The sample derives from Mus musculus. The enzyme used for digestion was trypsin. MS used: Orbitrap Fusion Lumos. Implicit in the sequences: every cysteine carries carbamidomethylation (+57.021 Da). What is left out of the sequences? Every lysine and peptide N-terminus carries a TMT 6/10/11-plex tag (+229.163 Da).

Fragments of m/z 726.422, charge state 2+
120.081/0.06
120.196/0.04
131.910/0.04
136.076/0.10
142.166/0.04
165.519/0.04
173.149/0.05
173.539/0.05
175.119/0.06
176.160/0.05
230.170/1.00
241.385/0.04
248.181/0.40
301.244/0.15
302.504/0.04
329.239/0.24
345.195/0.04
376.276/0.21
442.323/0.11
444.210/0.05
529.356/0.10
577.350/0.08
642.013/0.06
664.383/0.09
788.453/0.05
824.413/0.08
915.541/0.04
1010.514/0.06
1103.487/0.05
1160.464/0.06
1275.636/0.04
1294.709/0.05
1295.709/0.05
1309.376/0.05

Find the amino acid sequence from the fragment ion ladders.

Precursor record: m/z 726.422 | charge 2+ | neutral mass 1450.829 Da.

The y ladder begins at 19.018 (water plus a proton) and is read from the C-terminus:
y1 376.276: +357.258 = K(+229.16)
y3 577.350: +201.074 = possibly N + S (order not shown)
y4 664.383: +87.033 = S
y5 824.413: +160.030 = C(+57.02)
y7 1010.514: +186.101 = possibly S + V (order not shown)
Going from the last y ion to the whole peptide (MH+): 441.32 = possibly L/I + V, after taking off the terminal +229.16 (order not shown)

b ladder (N-terminus first), start = proton (1.007):
b1 329.239: +328.232 = V with the terminal +229.16
b2 442.323: +113.084 = L/I
b3 529.356: +87.033 = S
b5 788.453: +259.097 = possibly C(+57.02) + V, or M + Q (order not shown)

The complement of y 824.413 lies 99.08 from b 529.356: V

These singly charged ions give only part of the sequence: VLSVCS[gap 201.074]K. Any L could be I.

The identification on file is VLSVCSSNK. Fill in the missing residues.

- SN: calculated 201.075, observed 201.074
Total: 1450.822 Da calculated, 1450.829 Da from the precursor.

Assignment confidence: almost certain, 99%
Annotated peaks: 230.170 cleaved tag, 301.244 a1, 329.239 b1, 376.276 y1, 442.323 b2, 529.356 b3, 577.350 y3, 664.383 y4, 788.453 b5, 824.413 y5, 1010.514 y7